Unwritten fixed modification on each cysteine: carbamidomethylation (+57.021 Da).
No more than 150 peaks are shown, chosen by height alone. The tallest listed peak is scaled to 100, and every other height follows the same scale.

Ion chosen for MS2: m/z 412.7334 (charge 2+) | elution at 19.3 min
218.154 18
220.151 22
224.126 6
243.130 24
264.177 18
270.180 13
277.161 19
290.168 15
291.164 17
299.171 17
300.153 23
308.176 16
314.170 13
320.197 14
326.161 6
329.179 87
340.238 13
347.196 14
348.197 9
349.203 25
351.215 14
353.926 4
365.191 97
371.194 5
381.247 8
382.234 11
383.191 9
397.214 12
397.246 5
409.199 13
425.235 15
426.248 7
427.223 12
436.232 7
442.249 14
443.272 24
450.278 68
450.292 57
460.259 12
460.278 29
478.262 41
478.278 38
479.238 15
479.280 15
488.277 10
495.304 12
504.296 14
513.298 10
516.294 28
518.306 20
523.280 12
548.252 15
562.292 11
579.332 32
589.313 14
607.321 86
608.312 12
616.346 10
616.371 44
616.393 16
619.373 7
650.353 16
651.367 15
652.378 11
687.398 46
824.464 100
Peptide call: HAVGIEAK (0.98)
Modified residues: none; Explained intensity: 44%; Organism: Caulobacter vibrioides
Ions assigned:
824.46,parent+
365.19,b4+
329.18,y3-H2O+
607.32,b6+
687.40,y7+
616.37,y6+
478.28,b5+
460.28,y4+
218.15,y2+
308.18,b3+
479.28,b5+ M+1
347.20,y3+
589.31,b6-H2O+
270.18,VGI internal
314.17,IEA internal
460.26,b5-H2O+
371.19,GIEA internal

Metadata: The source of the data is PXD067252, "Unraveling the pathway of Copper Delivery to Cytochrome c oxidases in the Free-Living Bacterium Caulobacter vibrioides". Taxon: Caulobacter vibrioides NA1000. Experimental condition: strain: NA1000; material: whole cells. Digestion: trypsin. The instrument was timsTOF Pro.